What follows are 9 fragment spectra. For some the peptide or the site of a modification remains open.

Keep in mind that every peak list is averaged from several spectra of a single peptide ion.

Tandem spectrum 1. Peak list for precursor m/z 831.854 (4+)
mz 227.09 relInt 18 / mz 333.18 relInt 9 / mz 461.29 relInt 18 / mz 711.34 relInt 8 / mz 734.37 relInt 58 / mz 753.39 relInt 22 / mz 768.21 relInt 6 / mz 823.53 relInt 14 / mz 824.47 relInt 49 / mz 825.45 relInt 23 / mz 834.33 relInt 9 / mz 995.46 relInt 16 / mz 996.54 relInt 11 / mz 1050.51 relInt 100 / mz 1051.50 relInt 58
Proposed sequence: IGEHMQQGGGSGSAGGSGSSSGGDQTPEAEYQDAK - 60%
Fragment annotation: 333.18: y3 | 461.29: y4 | 753.39: y6 | 824.47: y7 | 1050.51: y9 | 995.46: b10 | 825.45: y7 13C | 996.54: b10 13C | 1051.50: y9 13C

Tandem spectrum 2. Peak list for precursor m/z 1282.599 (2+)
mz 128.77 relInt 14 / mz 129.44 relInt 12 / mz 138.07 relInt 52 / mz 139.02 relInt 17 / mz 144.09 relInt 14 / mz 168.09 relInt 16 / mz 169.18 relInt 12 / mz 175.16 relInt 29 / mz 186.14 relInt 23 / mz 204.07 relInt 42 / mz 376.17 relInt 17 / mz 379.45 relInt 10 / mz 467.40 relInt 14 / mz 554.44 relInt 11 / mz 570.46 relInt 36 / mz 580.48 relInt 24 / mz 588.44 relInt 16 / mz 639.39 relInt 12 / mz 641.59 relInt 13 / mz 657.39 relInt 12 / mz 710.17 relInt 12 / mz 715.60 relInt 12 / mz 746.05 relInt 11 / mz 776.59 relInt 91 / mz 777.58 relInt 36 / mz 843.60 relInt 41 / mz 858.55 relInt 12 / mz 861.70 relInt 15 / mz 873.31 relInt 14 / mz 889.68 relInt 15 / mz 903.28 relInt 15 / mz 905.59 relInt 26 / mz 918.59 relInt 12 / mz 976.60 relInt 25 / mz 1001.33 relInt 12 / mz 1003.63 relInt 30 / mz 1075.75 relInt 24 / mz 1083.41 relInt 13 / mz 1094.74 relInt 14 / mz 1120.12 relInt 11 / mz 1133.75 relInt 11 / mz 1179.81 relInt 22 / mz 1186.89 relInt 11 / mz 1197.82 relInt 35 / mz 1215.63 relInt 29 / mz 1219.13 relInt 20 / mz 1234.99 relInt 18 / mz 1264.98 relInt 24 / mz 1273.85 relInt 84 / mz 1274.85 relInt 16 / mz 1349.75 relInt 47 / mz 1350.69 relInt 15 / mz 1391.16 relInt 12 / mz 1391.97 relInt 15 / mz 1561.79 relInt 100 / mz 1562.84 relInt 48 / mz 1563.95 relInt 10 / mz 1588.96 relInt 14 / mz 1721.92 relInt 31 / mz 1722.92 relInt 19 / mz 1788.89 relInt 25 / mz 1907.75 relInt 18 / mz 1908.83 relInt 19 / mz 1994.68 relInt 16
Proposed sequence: KPGSSLSWC[Carbamidomethyl]PDC[Carbamidomethyl]NVAEPVIYER - 98%
Modifications: carbamidomethylation on C9 and carbamidomethylation on C12
Chemical formula: C111H170N30O36S2
Monoisotopic mass: 2563.1835 Da
Bond coverage: 12 of 21
Order not shown by the fragments: K1-L6, P10-D11, C12-N13, P17-V18, Y20-E21
Fragment annotation: 175.16: y1 | 467.40: y3 | 580.48: y4 | 776.59: y6 | 905.59: y7 | 976.60: y8 | 1075.75: y9 | 1349.75: y11 | 1561.79: y13 | 1721.92: y14 | 861.70: y14^2+ | 570.46: b6 | 657.39: b7 | 843.60: b8 | 1003.63: b9 | 1215.63: b11 | 1588.96: b14 | 1788.89: b16 | 639.39: b7-H2O | 1273.85: precursor-H2O^2+ | 777.58: y6 13C | 1350.69: y11 13C | 1562.84: y13 13C | 1722.92: y14 13C

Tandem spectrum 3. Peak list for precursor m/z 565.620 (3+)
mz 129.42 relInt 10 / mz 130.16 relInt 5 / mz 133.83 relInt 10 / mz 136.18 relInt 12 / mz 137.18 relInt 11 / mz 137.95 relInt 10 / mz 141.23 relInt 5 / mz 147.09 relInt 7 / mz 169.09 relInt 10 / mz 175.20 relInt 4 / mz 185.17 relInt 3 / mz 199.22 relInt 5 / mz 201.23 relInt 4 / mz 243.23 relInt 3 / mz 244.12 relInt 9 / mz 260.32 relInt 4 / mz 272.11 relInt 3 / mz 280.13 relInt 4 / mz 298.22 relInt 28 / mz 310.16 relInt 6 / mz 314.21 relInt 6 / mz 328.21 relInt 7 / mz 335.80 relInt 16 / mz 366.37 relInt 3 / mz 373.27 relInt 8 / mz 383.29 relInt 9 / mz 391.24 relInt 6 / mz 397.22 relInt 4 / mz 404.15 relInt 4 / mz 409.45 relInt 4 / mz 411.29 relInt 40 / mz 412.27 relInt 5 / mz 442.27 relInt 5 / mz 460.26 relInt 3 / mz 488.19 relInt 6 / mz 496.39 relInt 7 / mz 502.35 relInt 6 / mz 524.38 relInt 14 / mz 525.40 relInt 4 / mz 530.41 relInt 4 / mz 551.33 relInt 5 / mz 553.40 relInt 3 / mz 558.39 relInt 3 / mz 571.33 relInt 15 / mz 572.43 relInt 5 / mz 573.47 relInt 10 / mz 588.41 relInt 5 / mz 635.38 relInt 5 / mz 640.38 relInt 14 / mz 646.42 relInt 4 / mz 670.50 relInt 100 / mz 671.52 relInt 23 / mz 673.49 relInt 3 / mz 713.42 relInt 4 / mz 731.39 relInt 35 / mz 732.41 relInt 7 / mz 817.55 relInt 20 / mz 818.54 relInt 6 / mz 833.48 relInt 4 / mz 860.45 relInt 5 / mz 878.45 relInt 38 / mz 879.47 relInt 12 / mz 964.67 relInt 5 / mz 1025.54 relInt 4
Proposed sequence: KDPTEC[Carbamidomethyl]FFPAELIK - 99%
Modifications: carbamidomethylation on C6
Chemical formula: C78H119N17O23S
Monoisotopic mass: 1693.8385 Da
Bond coverage: 11 of 13
Order not shown by the fragments: K1-D2, P3-T4
Fragment annotation: 147.09: y1 | 260.32: y2 | 373.27: y3 | 502.35: y4 | 573.47: y5 | 670.50: y6 | 335.80: y6^2+ | 817.55: y7 | 409.45: y7^2+ | 964.67: y8 | 244.12: b2 | 442.27: b4 | 571.33: b5 | 731.39: b6 | 878.45: b7 | 1025.54: b8 | 130.16: y1-NH3 | 243.23: y2-NH3 | 713.42: b6-H2O | 860.45: b7-H2O | 572.43: b5 13C | 671.52: y6 13C | 732.41: b6 13C | 818.54: y7 13C | 879.47: b7 13C

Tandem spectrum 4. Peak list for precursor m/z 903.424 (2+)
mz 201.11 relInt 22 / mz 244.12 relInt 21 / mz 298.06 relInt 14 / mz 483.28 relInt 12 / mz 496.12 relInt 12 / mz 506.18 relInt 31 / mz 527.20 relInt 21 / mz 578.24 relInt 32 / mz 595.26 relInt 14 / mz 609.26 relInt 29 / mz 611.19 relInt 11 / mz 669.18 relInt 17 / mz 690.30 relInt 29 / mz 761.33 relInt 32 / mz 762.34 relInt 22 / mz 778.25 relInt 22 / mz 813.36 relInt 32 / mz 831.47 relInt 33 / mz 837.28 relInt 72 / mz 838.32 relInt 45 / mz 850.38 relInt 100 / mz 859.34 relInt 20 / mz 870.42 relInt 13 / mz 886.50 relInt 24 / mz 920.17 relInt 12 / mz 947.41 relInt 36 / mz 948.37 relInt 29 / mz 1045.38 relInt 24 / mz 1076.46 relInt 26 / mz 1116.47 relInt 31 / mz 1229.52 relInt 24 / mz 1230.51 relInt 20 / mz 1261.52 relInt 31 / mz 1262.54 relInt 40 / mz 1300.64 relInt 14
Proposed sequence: KDATEGQEGEAIAEETK - 99%
Modifications: none
Chemical formula: C73H120N20O33
Monoisotopic mass: 1804.8327 Da
Bond coverage: 8 of 16
Order not shown by the fragments: K1-D2, A3-E5, G6-Q7, G9-E10, E14-K17
Fragment annotation: 506.18: y4 | 690.30: y6 | 761.33: y7 | 947.41: y9 | 1076.46: y10 | 1261.52: y12 | 244.12: b2 | 859.34: b8 | 1045.38: b10 | 1116.47: b11 | 1229.52: b12 | 1300.64: b13 | 298.06: b3-NH3 | 527.20: b5-H2O | 1230.51: b12 13C

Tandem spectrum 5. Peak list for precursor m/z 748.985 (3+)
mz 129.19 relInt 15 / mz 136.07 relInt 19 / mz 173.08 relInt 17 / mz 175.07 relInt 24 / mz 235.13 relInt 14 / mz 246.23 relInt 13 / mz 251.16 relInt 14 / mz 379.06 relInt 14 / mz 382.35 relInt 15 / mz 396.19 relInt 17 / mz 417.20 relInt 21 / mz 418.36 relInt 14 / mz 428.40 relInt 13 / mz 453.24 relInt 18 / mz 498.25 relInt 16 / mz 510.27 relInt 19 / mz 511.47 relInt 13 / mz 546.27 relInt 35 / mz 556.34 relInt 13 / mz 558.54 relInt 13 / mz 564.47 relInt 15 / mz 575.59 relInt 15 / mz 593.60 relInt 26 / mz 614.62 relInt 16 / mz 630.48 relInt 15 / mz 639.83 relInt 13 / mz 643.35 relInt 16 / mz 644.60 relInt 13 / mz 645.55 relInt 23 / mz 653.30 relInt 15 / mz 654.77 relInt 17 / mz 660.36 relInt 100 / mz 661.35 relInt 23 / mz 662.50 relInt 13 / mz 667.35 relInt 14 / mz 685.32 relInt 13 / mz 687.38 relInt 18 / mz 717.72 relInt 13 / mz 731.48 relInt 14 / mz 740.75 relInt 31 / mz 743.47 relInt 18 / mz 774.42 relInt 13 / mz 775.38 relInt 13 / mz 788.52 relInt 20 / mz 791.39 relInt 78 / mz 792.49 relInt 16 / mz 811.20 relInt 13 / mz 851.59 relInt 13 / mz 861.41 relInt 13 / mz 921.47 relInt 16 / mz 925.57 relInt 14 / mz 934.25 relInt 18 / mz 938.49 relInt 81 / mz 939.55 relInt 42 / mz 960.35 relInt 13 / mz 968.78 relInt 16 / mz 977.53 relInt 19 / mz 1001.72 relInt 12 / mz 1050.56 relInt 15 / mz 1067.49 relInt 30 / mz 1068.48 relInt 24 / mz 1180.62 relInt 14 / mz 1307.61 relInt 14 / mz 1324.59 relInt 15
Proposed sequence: GSM[Oxidation]SFGSHNGSLEFMNEQNR - 99%
Modifications: oxidation on M3
Chemical formula: C91H137N29O34S2
Monoisotopic mass: 2243.9324 Da
Bond coverage: 12 of 19
Order not shown by the fragments: G1-M3, F5-S7, H8-N9, G10-S11, Q18-N19
Fragment annotation: 175.07: y1 | 417.20: y3 | 546.27: y4 | 660.36: y5 | 791.39: y6 | 396.19: y6^2+ | 938.49: y7 | 1067.49: y8 | 1180.62: y9 | 1324.59: y11 | 788.52: y13^2+ | 934.25: y16^2+ | 977.53: y17^2+ | 379.06: b4 | 921.47: b9 | 1307.61: b13 | 643.35: y5-NH3 | 851.59: y15-H2O^2+ | 960.35: b10-H2O | 498.25: a5 | 661.35: y5 13C | 792.49: y6 13C | 939.55: y7 13C | 1068.48: y8 13C

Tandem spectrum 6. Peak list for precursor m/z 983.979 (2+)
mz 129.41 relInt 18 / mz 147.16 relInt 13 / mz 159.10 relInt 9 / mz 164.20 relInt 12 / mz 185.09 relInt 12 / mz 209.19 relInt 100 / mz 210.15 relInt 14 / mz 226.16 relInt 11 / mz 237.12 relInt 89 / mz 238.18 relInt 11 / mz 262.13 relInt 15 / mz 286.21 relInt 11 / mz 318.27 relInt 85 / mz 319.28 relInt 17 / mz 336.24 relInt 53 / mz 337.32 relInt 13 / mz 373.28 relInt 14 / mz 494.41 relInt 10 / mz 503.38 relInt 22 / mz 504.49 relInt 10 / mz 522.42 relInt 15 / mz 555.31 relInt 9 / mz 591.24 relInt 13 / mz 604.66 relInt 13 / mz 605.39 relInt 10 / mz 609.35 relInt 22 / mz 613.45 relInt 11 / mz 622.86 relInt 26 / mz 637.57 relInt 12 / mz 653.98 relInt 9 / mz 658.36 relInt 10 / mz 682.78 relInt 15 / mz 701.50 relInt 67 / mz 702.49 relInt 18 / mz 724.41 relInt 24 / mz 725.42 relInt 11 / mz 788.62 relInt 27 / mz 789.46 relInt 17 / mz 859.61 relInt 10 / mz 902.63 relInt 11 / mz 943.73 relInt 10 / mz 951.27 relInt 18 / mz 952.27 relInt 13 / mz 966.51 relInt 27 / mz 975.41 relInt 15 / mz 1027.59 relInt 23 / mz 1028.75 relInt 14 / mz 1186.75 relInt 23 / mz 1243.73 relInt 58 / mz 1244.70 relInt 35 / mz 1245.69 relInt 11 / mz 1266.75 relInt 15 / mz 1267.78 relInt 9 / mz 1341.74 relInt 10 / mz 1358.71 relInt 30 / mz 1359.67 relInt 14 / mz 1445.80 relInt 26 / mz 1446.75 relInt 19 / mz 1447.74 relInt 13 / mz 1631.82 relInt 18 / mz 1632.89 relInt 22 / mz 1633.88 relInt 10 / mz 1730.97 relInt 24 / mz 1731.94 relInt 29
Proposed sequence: HVVWSN[Deamidated]GPETASPTLQDK - 99%
Modifications: deamidation on N6
Chemical formula: C86H131N23O30
Monoisotopic mass: 1965.9432 Da
Bond coverage: 12 of 17
Order not shown by the fragments: H1-V2, P8-T10, P13-T14, L15-Q16
Fragment annotation: 147.16: y1 | 262.13: y2 | 503.38: y4 | 701.50: y6 | 788.62: y7 | 859.61: y8 | 1186.75: y11 | 1243.73: y12 | 1358.71: y13 | 1445.80: y14 | 1631.82: y15 | 1730.97: y16 | 237.12: b2 | 336.24: b3 | 522.42: b4 | 609.35: b5 | 724.41: b6 | 1266.75: b12 | 373.28: y3-NH3 | 1341.74: y13-NH3 | 318.27: b3-H2O | 209.19: a2 | 494.41: a4 | 159.10: imm W | 504.49: y4 13C | 702.49: y6 13C | 725.42: b6 13C | 789.46: y7 13C | 1244.70: y12 13C | 1267.78: b12 13C | 1359.67: y13 13C | 1632.89: y15 13C | 1731.94: y16 13C

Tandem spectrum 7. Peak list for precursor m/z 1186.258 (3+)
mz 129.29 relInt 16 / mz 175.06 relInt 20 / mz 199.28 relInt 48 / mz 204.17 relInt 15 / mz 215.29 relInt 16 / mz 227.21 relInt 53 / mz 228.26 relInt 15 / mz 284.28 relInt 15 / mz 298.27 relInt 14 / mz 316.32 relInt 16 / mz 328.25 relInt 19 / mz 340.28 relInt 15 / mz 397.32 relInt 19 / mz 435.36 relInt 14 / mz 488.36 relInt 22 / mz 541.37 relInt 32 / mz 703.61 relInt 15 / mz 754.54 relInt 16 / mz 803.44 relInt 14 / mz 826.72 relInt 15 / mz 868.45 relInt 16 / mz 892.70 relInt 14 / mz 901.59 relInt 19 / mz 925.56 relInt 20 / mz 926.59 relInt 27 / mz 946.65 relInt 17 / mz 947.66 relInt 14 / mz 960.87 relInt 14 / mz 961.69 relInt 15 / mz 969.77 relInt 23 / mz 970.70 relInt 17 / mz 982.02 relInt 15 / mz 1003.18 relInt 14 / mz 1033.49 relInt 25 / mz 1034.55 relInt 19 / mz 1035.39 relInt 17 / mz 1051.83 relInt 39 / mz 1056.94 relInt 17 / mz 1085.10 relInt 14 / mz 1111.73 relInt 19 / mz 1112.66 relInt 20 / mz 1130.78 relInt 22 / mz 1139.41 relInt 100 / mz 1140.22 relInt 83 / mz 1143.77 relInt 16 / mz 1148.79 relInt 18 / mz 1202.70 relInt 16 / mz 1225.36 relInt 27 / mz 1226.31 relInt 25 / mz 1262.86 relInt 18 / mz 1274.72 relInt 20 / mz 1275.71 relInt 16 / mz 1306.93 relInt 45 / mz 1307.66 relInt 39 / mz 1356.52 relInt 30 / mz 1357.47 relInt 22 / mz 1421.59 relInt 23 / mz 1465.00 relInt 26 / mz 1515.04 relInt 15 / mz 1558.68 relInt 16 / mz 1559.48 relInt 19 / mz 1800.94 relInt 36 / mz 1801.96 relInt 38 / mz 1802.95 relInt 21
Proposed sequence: ILLTSTSEVYGDPLEHPQ[Deamidated]TEAYWGNVNPIGVR - 75% or ILLTSTSEVYGDPLEHPQTEAYWGN[Deamidated]VNPIGVR - 20%
Same sequence; the site is what is uncertain.
Fragment annotation (first sequence): 175.06: y1 | 541.37: y5 | 328.25: y6^2+ | 754.54: y7 | 868.45: y8 | 925.56: y9 | 1111.73: y10 | 1274.72: y11 | 901.59: y16^2+ | 1139.41: y20^2+ | 1306.93: y23^2+ | 1356.52: y24^2+ | 1421.59: y25^2+ | 1465.00: y26^2+ | 1515.04: y27^2+ | 1558.68: y28^2+ | 1148.79: y31^3+ | 227.21: b2 | 340.28: b3 | 892.70: y16-H2O^2+ | 1130.78: y20-H2O^2+ | 926.59: b9-H2O | 199.28: a2 | 1275.71: y11 13C

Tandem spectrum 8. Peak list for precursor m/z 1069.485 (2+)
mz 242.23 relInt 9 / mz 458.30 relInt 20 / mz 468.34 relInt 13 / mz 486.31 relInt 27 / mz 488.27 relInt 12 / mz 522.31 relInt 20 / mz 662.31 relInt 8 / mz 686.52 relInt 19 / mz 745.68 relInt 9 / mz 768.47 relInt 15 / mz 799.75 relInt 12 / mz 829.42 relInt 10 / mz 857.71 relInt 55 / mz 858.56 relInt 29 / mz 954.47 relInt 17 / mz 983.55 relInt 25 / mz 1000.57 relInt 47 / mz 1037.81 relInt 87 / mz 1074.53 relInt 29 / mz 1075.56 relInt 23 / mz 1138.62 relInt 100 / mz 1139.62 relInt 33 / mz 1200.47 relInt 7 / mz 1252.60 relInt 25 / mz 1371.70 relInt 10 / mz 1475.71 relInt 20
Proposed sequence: KLEDLSEANPSADMDEM[Oxidation]VK - 75% or KLEDLSEANPSADM[Oxidation]DEMVK - 20%
Same sequence; the site is what is uncertain.
Fragment annotation (first sequence): 522.31: y4 | 768.47: y6 | 954.47: y8 | 1138.62: y10 | 1252.60: y11 | 662.31: y12^2+ | 242.23: b2 | 486.31: b4 | 686.52: b6 | 1000.57: b9 | 468.34: b4-H2O | 983.55: b9-NH3 | 458.30: a4 | 1139.62: y10 13C

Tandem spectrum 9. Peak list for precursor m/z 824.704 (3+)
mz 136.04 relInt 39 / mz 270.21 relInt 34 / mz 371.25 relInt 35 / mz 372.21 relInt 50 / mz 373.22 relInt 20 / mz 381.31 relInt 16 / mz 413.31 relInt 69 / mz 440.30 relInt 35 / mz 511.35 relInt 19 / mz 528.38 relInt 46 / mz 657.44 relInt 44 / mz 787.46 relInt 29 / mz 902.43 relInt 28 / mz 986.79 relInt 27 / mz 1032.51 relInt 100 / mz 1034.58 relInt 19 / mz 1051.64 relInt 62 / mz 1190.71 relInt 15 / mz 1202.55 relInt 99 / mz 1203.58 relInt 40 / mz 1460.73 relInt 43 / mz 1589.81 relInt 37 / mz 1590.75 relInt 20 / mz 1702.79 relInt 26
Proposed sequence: GWQEIGVIEEEGLMDEEDHTR - 99%
Modifications: none
Chemical formula: C104H158N28O40S
Monoisotopic mass: 2471.0911 Da
Bond coverage: 10 of 20
Order not shown by the fragments: G1-Q3, I5-V7, G12-L13, M14-E16, H19-R21
Fragment annotation: 413.31: y3 | 528.38: y4 | 657.44: y5 | 1032.51: y8 | 1202.55: y10 | 1460.73: y12 | 1589.81: y13 | 1702.79: y14 | 986.79: y17^2+ | 372.21: b3 | 511.35: y4-NH3 | 1203.58: y10 13C | 1590.75: y13 13C

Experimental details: The sample derives from Zea mays. Acquired with HCD fragmentation. Fragments were measured at unit resolution, so match them within 0.5 m/z.